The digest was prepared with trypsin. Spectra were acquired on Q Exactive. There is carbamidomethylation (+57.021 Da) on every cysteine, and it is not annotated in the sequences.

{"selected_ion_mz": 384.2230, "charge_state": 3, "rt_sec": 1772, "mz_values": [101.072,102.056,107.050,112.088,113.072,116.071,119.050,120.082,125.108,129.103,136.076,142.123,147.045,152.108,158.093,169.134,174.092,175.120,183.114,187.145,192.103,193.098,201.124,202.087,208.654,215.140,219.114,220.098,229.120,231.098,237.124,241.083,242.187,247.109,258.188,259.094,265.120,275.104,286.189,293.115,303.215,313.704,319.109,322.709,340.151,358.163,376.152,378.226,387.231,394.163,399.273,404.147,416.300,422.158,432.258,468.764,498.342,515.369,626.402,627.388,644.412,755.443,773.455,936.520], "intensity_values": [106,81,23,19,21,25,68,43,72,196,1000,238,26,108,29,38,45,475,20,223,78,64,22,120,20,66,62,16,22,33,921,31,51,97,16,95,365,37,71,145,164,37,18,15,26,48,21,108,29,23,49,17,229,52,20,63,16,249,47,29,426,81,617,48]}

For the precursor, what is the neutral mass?
By the relation M = (m/z − 1.00728) × 3, M is 1149.647 Da.

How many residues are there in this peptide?
A total of 9 residues.

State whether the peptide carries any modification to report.
None to report.

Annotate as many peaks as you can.
imm(E)	102.056
imm(R-NH3)	112.088
imm(Y)	136.076
y(1)-NH3	158.093
y(1)	175.120
a(2)	187.145
EV-CO internal	201.124
y(3)²⁺	208.654
b(2)	215.140
EV internal	229.120
EE-CO internal	231.098
TY-CO internal	237.124
EE-H2O internal	241.083
LK internal	242.187
TY-H2O internal	247.109
y(4)²⁺	258.188
EE internal	259.094
TY internal	265.120
YE-H2O internal	275.104
y(2)-NH3	286.189
YE internal	293.115
y(2)	303.215
y(5)-H2O²⁺	313.704
y(5)²⁺	322.709
EEV-H2O internal	340.151
EEV internal	358.163
TYE-H2O internal	376.152
y(6)-H2O²⁺	378.226
y(6)²⁺	387.231
TYE internal	394.163
y(3)-NH3	399.273
YEE-H2O internal	404.147
y(3)	416.300
YEE internal	422.158
y(7)²⁺	468.764
y(4)-NH3	498.342
y(4)	515.369
y(5)-H2O	626.402
y(5)-NH3	627.388
y(5)	644.412
y(6)-H2O	755.443
y(6)	773.455
y(7)	936.520

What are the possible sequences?
  LTYEEVLKR (prob. 0.99)

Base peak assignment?
At m/z 136.076 the ion is imm(Y), which denotes the immonium ion of tyrosine.

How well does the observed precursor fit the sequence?
Against the calculated m/z of 384.2204, the error is +6.8 ppm.

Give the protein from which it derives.
Inter-alpha-trypsin inhibitor heavy chain H1 (ITIH1, A0A9L0S1S1), residues 161 to 169.